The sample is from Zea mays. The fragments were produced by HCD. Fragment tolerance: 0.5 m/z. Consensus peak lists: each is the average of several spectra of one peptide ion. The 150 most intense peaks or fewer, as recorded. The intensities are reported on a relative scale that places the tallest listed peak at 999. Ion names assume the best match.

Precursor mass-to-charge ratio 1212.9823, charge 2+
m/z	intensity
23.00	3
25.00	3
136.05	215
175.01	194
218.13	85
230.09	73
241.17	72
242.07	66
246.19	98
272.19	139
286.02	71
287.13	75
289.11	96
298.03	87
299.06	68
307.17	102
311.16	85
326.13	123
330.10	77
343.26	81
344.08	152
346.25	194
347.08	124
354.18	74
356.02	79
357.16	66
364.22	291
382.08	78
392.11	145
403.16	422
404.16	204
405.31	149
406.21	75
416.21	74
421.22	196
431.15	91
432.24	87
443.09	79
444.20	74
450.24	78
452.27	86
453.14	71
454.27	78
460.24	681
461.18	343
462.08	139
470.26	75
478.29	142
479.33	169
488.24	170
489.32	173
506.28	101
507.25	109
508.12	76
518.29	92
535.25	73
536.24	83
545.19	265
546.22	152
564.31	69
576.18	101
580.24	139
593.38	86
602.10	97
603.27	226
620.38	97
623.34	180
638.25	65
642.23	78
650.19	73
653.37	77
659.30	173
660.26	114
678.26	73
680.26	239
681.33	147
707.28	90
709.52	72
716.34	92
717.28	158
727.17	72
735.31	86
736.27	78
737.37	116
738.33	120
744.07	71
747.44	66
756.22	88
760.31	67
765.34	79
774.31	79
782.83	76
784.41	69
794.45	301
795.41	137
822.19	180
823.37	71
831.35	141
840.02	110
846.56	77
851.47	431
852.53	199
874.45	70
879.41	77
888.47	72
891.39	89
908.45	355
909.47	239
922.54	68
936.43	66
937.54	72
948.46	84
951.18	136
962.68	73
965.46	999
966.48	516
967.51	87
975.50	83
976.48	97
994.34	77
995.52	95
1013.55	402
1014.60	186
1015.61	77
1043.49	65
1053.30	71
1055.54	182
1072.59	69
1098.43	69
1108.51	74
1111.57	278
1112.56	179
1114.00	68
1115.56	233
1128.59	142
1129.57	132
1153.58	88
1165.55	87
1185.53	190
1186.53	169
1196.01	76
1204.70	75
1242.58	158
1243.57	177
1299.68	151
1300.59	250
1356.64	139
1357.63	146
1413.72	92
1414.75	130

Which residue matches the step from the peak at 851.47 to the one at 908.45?
The difference is 56.98, which corresponds to glycine (G), residue mass 57.02.

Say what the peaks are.
136.05 (immonium Y) | 230.09 (b3) | 287.13 (b4) | 326.13 (b5-H2O) | 344.08 (b5) | 346.25 (y3) | 403.16 (y4) | 460.24 (y5) | 507.25 (b6) | 536.24 (a7) | 564.31 (b7) | 603.27 (b8-H2O) | 678.26 (b9) | 680.26 (y7) | 707.28 (a10) | 717.28 (b10-H2O) | 735.31 (b10) | 737.37 (y8) | 774.31 (b11-H2O) | 794.45 (y9) | 795.41 (y9 isotope) | 851.47 (y10) | 852.53 (y10 isotope) | 874.45 (y22++) | 891.39 (y11-NH3) | 908.45 (y11) | 909.47 (y11 isotope) | 948.46 (y12-NH3) | 965.46 (y12) | 966.48 (y12 isotope) | 994.34 (b13-H2O) | 1108.51 (b15-H2O) | 1165.55 (b16-H2O) | 1185.53 (y14) | 1186.53 (y14 isotope) | 1242.58 (y15) | 1299.68 (y16) | 1356.64 (y17) | 1357.63 (y17 isotope) | 1413.72 (y18)

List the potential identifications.
  DGGGGYGGGGGYGGGGGYGGGGGGYGGGNRG 0.95

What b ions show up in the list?
b3, b4, b5, b6, b7, b9 and b10.

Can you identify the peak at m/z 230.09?
The signal at m/z 230.09 is annotated b3: the first 3 residues (DGG), charge 1+.